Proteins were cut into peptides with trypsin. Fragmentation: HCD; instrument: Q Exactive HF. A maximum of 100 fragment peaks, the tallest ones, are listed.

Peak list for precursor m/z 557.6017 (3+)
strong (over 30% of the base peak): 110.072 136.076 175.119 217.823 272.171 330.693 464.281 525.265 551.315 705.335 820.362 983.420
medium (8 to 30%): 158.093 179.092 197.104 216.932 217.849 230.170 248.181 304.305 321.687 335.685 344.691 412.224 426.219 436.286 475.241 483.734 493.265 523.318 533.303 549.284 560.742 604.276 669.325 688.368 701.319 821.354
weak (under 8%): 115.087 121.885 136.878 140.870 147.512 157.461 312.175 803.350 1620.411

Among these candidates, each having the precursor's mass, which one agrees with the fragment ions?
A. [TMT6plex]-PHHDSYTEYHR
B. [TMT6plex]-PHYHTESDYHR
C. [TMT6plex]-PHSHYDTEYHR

Candidate C. Matches among the b and y ions: 7 for A, 4 for B and 14 for C.

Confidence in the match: 0.99
Fragment annotation: y(1) 175.12 | y(2) 312.18 | y(3) 475.24 | y(4) 604.28 | y(5) 705.34 | y(6) 820.36 | y(7) 983.42 | y(8)²⁺ 560.74 | b(2) 464.28 | b(3) 551.32 | b(4) 688.37 | b(4)²⁺ 344.69 | b(5)²⁺ 426.22 | b(6)²⁺ 483.73 | y(1)-NH3 158.09 | b(3)-H2O 533.30 | b(4)-H2O²⁺ 335.69 | a(2) 436.29 | a(3) 523.32 | immonium H 110.07 | immonium Y 136.08 | cleaved tag 230.17